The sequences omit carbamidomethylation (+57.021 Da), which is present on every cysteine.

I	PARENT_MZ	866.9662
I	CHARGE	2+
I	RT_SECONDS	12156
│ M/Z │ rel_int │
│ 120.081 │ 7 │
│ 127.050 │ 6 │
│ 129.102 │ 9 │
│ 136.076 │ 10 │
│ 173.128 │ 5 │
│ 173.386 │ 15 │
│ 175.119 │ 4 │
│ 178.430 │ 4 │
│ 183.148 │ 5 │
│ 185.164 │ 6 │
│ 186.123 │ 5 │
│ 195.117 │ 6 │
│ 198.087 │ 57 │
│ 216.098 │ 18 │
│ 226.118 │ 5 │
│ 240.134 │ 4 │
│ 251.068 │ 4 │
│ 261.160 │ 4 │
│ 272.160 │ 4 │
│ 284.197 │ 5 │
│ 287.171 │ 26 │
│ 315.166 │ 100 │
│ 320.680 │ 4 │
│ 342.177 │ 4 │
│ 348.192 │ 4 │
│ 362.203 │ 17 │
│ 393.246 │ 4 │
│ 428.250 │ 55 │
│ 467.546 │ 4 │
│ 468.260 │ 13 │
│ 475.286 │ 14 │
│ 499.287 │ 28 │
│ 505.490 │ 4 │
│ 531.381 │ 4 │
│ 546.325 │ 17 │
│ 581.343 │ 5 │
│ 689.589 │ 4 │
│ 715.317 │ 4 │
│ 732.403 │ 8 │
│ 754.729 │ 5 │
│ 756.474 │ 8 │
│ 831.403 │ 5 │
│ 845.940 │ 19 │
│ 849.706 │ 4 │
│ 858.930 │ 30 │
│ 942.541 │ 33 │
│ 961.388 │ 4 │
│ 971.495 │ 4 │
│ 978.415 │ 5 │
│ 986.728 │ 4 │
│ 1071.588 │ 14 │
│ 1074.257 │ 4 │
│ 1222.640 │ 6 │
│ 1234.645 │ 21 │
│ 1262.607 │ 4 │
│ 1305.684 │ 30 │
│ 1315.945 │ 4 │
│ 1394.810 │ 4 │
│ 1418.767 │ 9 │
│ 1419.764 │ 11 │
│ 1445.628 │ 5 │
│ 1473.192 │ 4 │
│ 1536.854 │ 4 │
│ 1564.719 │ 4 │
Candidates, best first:
1. [Carbamyl]-TAVIAYEPIWAIGTGK: fairly confident
PTMs: carbamylation on the N-terminus
Explained intensity: 69%
Bonds covered: 10 of 15
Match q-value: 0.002
Residues whose order the peaks leave open: T1-A2, P8-I9, G13-K16
Ion assignments: y1-H2O 129.102 | immonium Y 136.076 | y2-H2O 186.123 | b2-H2O 198.087 | b2 216.098 | int. IGT 272.160 | int. AVI 284.197 | a3 287.171 | b3 315.166 | int. IAY 348.192 | y4 362.203 | b4 428.250 | int. PIWA 468.260 | y5 475.286 | b5 499.287 | y6 546.325 | int. PIWAI 581.343 | y7 732.403 | y9 942.541 | y10 1071.588 | y11 1234.645 | y12 1305.684 | y13 1418.767 | y13 isotope 1419.764

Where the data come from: Cleavage enzyme: trypsin. Spectra were acquired by HCD fragmentation; the instrument was Orbitrap Fusion.